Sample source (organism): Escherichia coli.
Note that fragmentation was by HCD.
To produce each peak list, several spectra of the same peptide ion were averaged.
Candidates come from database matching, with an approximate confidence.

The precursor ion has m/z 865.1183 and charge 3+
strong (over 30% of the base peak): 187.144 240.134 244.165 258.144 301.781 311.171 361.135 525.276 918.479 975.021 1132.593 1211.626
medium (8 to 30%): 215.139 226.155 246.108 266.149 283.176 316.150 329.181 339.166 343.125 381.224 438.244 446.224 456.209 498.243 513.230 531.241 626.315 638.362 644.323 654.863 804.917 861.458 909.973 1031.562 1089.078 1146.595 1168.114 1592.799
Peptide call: GLSASDLINLDADRLQC[Carbamidomethyl]LLSGHPK
Conf.: 90%
Modified residues: carbamidomethylation on C17 | Share of listed intensity explained: 49% | Bond coverage: 10 of 23 | Order not shown by the fragments: G1-S3, S5-D6, I8-D13, R14-L18, P23-K24
Fragment matches:
240.134  b(3)-H2O
244.165  y(2)
258.144  b(3)
311.171  b(4)-H2O
525.276  y(5)
361.135  int SASD
513.230  b(6)-H2O
644.323  b(7)
226.155  y(2)-H2O
626.315  b(7)-H2O
531.241  b(6)
329.181  b(4)
638.362  y(6)
316.150  int SDL
909.973  y(16)-H2O²⁺
246.108  int SAS
381.224  y(3)
654.863  y(11)²⁺
438.244  y(4)